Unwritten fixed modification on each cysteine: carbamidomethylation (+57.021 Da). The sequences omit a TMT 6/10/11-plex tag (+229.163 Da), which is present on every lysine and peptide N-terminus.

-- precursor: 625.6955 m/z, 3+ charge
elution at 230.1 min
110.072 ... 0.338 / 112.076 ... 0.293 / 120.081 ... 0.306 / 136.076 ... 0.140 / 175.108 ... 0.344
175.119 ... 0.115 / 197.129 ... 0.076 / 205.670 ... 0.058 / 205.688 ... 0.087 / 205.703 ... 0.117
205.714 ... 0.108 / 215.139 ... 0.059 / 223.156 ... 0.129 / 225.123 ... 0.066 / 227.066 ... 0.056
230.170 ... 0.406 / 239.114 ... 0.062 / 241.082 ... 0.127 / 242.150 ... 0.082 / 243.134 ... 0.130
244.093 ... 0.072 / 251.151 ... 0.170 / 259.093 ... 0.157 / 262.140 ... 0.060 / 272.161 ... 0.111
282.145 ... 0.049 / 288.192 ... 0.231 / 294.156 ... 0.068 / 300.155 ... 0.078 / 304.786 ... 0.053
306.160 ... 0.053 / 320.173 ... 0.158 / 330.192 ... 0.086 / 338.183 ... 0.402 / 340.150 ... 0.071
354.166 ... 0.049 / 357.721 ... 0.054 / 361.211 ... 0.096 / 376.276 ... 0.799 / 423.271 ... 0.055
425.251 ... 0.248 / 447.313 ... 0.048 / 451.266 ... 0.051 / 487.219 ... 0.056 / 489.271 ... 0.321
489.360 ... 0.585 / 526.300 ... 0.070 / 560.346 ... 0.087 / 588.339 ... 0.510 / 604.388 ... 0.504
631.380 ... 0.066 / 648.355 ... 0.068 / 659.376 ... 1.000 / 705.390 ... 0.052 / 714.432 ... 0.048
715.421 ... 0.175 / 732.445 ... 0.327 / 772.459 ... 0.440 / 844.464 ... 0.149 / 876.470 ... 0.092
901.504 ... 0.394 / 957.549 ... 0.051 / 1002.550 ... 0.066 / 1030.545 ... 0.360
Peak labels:
mz,ion
376.276,y1 +K
489.360,y2 +L
604.388,y3 +D
732.445,y4 +Q
423.271,y5^2 +L
361.211,b1 +M
489.271,b2 +Q
588.339,b3 +V
659.376,b4 +A
772.459,b5 +I
901.504,b6 +E
1030.545,b7 +E
714.432,y4-18
715.421,y4-17
357.721,y4-18^2
957.549,y6-17
560.346,a3
631.380,a4
1002.550,a7
215.139,int(IE-28)
225.123,int(IE-18)
241.082,int(EE-18)
242.150,int(LQ)
243.134,int(IE)
244.093,int(QD)
259.093,int(EE)
230.170,intact tag
Proposed sequence: MQVAIEELQDLK 0.99
Elemental formula: C77[13C]8H145N17[15N]2O25S | Monoisotopic mass: 1874.0589 Da | Precursor error: +3.1 ppm | Cleavages seen: 11 of 11 | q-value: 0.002 | From protein: Dynein heavy chain, cytoplasmic (A0A2H5BFC0) | Residues: 1316-1327 | Neutral mass: 1874.065 Da | Stretches of unproven order: none

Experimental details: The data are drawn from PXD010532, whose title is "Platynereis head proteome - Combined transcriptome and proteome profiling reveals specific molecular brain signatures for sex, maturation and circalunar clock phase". Source organism: Platynereis dumerilii. Recorded for this sample: material: head; time: immature; mixed in run: new moon and free-running full moon, immature heads. Cleavage enzyme: trypsin. Instrument: Q Exactive; fragmentation: HCD.